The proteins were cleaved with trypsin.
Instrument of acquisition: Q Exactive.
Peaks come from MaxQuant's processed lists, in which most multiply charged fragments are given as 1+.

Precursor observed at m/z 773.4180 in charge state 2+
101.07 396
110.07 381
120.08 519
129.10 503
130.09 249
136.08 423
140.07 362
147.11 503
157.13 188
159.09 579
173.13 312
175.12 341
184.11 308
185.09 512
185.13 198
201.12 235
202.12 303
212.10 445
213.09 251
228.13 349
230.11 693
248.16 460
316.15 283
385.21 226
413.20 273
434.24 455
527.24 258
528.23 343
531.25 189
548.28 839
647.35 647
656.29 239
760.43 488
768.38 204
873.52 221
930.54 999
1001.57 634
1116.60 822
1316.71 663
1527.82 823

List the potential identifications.
* QTSLDAGLLVNWTK: confident, 99%

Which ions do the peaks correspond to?
a1 (101.07); y1-H2O (129.10); y1-NH3 (130.09); y1 (147.11); W immonium (159.09); internal SL-CO (173.13); internal SL (201.12); a2 (202.12); b2-H2O (212.10); b2-NH3 (213.09); b2 (230.11); y2 (248.16); b4-NH3 (413.20); y3 (434.24); b5-H2O (527.24); b5-NH3 (528.23); y4-NH3 (531.25); y4 (548.28); y5 (647.35); b7-NH3 (656.29); y6 (760.43); b8-H2O (768.38); y7 (873.52); y8 (930.54); y9 (1001.57); y10 (1116.60); y12 (1316.71)

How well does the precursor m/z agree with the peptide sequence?
m/z (calc) = 773.4172; error = +1.0 ppm.

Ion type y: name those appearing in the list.
y1, y2, y3, y4, y5, y6, y7, y8, y9, y10 and y12.